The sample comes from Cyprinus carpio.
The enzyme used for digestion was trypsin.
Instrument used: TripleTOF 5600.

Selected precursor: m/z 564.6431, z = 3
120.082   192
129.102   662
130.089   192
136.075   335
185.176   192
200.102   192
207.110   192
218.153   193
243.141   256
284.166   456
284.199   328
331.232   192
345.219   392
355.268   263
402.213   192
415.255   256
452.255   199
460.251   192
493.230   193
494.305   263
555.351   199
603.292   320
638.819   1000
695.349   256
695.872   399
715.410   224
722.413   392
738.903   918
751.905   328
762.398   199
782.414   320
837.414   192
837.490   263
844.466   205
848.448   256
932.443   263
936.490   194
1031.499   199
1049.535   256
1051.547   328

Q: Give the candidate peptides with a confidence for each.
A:
1. KSPISKDVDLDYLAK, 99%

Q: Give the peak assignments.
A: 129.102 -> y1-H2O; 136.075 -> immonium Y; 218.153 -> y2; 331.232 -> y3; 460.251 -> y8-NH3²⁺; 494.305 -> y4; 722.413 -> y6; 738.903 -> y13²⁺; 782.414 -> y14²⁺; 837.490 -> b8-H2O; 936.490 -> y8; 1051.547 -> y9

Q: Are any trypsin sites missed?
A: Missed after K1 and K6; count 2.